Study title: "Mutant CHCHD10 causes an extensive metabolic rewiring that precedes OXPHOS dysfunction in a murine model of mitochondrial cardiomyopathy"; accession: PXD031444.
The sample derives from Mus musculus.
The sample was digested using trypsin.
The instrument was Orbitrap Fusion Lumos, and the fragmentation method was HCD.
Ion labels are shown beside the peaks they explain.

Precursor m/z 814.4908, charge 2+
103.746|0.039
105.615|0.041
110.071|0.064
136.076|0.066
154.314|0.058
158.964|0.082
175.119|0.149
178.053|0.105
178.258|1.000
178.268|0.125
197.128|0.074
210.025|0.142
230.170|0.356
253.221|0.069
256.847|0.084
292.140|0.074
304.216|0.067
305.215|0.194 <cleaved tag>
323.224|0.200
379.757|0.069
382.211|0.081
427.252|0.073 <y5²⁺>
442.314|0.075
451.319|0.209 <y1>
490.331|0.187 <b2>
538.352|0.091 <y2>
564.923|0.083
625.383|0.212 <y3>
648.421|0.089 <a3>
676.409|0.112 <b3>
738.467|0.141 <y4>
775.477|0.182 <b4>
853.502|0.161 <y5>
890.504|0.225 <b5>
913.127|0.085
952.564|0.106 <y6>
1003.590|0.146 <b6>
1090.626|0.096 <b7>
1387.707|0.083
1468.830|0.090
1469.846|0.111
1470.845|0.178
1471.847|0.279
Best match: GK[TMTpro]WVDLSSK[TMTpro] (confidence 0.99)
Formula: C62[13C]14H124N14[15N]4O20
Monoisotopic mass: 1626.9590 Da
Bond coverage: 7 of 8